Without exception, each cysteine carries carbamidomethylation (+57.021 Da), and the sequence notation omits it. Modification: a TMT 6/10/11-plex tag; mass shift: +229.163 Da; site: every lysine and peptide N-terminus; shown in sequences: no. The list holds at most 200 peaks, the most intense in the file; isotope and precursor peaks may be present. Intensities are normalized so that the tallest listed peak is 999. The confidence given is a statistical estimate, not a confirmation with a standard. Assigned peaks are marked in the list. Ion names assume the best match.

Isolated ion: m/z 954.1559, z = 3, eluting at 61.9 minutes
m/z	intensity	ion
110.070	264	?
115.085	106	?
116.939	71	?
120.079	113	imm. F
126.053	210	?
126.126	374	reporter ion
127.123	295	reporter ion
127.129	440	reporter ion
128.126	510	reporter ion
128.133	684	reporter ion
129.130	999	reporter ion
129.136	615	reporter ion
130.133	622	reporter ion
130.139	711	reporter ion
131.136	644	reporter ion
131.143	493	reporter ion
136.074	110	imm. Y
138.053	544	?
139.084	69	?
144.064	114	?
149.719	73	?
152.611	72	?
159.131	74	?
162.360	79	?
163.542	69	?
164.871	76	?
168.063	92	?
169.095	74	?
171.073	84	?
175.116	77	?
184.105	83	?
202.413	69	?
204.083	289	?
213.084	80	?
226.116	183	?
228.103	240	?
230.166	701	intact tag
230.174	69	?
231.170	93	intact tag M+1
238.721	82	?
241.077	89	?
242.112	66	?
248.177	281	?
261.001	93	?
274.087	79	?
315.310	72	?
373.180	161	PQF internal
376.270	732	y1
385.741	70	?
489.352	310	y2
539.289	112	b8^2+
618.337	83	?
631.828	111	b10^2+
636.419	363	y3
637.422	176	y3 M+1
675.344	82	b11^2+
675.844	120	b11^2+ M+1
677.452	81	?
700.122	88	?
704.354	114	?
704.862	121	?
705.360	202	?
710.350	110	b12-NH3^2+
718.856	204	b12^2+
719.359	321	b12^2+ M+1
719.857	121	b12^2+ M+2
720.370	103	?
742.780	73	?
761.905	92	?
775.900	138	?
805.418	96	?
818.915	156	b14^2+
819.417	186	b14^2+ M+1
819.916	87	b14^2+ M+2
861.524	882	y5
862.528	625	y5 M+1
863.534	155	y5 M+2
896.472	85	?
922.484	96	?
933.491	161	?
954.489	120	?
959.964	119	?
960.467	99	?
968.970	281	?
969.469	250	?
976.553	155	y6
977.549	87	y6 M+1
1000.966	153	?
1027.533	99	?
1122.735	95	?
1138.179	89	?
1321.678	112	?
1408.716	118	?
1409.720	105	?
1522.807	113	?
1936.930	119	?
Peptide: ATYRGGLEGQSSISM[Oxidation]TDPQFLK (prob. 0.90)
Modifications: oxidation on M15; Precursor mass error: -13.4 ppm; Matched intensity: 63%; Backbone bonds with an ion: 10 of 21; Protein: Leucine-rich repeat-containing protein 7 (Lrrc7, Q80TE7); Species: Mus musculus; Measured neutral mass: 2859.446 Da; Order not shown by the fragments: A1-E8, G9-Q10, I13-S14, M15-T16, P18-Q19

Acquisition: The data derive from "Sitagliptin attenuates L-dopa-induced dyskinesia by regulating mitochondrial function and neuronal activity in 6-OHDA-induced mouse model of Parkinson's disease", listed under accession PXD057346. Species: Mus musculus. Conditions of this sample: run type: fraction series; material: striatum; mixed conditions: vehicle + L-dopa and sitagliptin + L-dopa; fraction: fraction 01. The digestion used trypsin. MS/MS on Orbitrap Exploris 240, fragmentation by HCD.